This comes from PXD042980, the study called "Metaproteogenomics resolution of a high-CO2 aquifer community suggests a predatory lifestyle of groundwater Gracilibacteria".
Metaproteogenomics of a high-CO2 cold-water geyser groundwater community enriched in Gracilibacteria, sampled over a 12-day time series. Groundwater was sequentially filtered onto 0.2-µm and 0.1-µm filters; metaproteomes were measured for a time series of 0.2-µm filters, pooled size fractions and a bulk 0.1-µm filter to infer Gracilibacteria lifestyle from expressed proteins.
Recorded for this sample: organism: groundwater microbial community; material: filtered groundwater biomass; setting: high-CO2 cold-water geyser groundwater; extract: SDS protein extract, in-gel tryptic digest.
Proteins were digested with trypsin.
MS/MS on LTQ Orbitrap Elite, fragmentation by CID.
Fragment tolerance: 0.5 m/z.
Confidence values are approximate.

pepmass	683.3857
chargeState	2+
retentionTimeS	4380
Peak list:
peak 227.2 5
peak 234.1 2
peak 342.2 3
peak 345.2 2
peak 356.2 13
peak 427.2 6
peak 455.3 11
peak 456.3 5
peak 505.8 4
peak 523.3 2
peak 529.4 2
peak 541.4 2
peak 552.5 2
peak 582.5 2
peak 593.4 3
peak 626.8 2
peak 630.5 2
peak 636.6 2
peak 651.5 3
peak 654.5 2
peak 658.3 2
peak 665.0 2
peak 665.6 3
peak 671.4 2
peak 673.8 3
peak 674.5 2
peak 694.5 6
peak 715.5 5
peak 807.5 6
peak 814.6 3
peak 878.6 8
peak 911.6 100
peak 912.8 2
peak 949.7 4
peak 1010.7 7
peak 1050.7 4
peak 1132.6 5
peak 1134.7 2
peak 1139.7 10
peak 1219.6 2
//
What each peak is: 593.4 = y5, 694.5 = y6, 807.5 = y7, 878.6 = y8, 949.7 = y9, 1050.7 = y10, 1132.6 = b11, 541.4 = b6-H2O, 654.5 = b7-H2O, 674.5 = prec-H2O++
Match: TTLTAAITM[Oxidation]VLSK
P(correct): 90%
Also possible: nothing close
Mods: oxidation on M9
Explained intensity: 17%
Backbone bonds with an ion: 7 of 12
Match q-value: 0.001
Precursor neutral mass: 1364.757 Da